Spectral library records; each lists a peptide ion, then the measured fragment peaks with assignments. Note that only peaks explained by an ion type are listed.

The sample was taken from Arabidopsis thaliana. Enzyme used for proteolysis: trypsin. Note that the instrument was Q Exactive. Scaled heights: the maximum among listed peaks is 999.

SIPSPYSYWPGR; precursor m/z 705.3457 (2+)
157.097 204 PS-CO internal
159.091 235 W immonium
167.081 38 PS-H2O internal
173.126 337 a2
175.118 52 y1
185.092 230 PS internal
201.123 92 b2
211.143 23 IP internal
233.126 216 PY-CO internal
261.123 113 PY internal
312.165 39 y3-NH3
329.192 223 y3
348.153 53 SPY internal
504.238 112 y8-H2O²⁺
513.244 999 y8²⁺
515.273 163 y4
556.761 138 y9²⁺
605.289 314 y10²⁺
678.337 158 y5
747.362 52 y6-H2O
765.366 631 y6
928.429 323 y7
1025.481 961 y8
1112.510 322 y9
1209.568 751 y10
Match probability: 99%